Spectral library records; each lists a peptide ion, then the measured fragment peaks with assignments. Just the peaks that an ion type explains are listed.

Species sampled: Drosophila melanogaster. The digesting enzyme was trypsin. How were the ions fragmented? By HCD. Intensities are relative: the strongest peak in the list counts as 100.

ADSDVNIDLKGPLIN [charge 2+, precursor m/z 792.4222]
133.061 65 y1
159.077 18 a2
187.072 75 b2
228.135 23 y2-H2O
229.119 15 y2-NH3
246.146 42 y2
268.166 39 GPL internal
274.104 19 b3
300.083 10 DSD-H2O internal
302.135 16 SDV internal
318.095 20 DSD internal
343.162 29 NID internal
357.214 13 DLK internal
371.121 59 b4-H2O
381.251 37 GPLI internal
389.131 100 b4
396.262 27 LKGP internal
417.163 12 DSDV internal
442.230 10 DVNI internal
456.246 19 NIDL internal
456.283 20 y4
460.205 38 a5
470.190 17 b5-H2O
488.200 36 b5
513.304 39 y5
585.217 33 b6-NH3
602.245 23 b6
624.372 35 y6-NH3
641.407 42 y6
698.302 14 b7-NH3
715.330 24 b7
737.458 54 y7-NH3
754.485 45 y7
851.504 13 y8-H2O
869.512 96 y8
964.585 24 y9-H2O
982.598 30 y9
1079.614 17 y10-NH3
1096.642 77 y10
1195.715 10 y11
1338.689 16 b13
How sure: near certain

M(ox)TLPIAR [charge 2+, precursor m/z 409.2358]
104.054 6 imm. M
158.093 8 y1-NH3
175.120 45 y1
185.093 9 b2-CH4SO
221.096 9 a2
228.651 9 y4++
229.131 6 y2-NH3
231.081 6 b2-H2O
246.157 8 y2
249.091 27 b2
282.182 4 PIA internal
359.242 10 y3
362.175 8 b3
439.268 8 y4-NH3
456.295 100 y4
569.379 26 y5
670.428 7 y6
How sure: near certain

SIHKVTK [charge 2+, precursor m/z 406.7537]
110.072 83 imm. H
129.103 69 y1-H2O
130.087 21 y1-NH3
147.113 32 y1
173.129 100 a2
201.124 11 b2
248.162 7 y2
297.691 13 y5-H2O++
306.697 21 y5++
320.172 9 b3-H2O
338.183 9 b3
347.230 7 y3
365.230 17 HKV internal
448.270 6 b4-H2O
466.279 14 b4
475.326 16 y4
565.347 6 b5
594.374 12 y5-H2O
612.386 53 y5
666.391 6 b6
How sure: near certain

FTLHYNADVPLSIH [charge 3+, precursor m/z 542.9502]
110.072 40 imm. H
120.081 100 imm. F
136.076 19 imm. Y
156.077 85 y1
221.129 10 a2
249.124 7 b2
251.151 11 y2-H2O
269.162 17 y2
280.167 19 PLS-H2O internal
283.669 11 y5++
298.178 26 PLS internal
312.156 6 DVP internal
352.200 4 TLH internal
356.195 27 y3
411.261 6 PLSI internal
469.278 19 y4
471.273 10 a4
499.268 14 b4
515.266 5 TLHY internal
548.321 7 y5-H2O
566.331 52 y5
634.335 7 a5
662.332 13 b5
776.376 7 b6
847.414 8 b7
945.415 6 b8-NH3
962.441 52 b8
How sure: near certain

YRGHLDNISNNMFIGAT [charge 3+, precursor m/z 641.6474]
102.056 12 y1-H2O
104.054 30 imm. M
110.072 21 imm. H
120.066 67 y1
120.081 100 imm. F
136.076 11 imm. Y
173.093 33 y2-H2O
191.104 22 y2
230.114 65 y3-H2O
242.151 11 IGA internal
248.125 7 y3
316.126 8 SNN internal
343.198 8 y4-H2O
371.687 9 b6++
423.199 7 GHLD internal
428.708 23 b7++
447.167 9 SNNM internal
485.251 7 b8++
514.254 19 b4
576.782 7 b10-H2O++
585.789 16 b10++
627.339 12 b5
633.804 10 b11-H2O++
634.297 22 b11-NH3++
699.818 10 b12-NH3++
700.319 11 b12-NH3++ isotope
708.331 67 b12++
742.369 16 b6
773.359 9 b13-NH3++
781.867 17 b13++
856.410 20 b7
941.496 7 a8
969.491 21 b8
1152.553 8 b10-H2O
1415.657 7 b12
How sure: near certain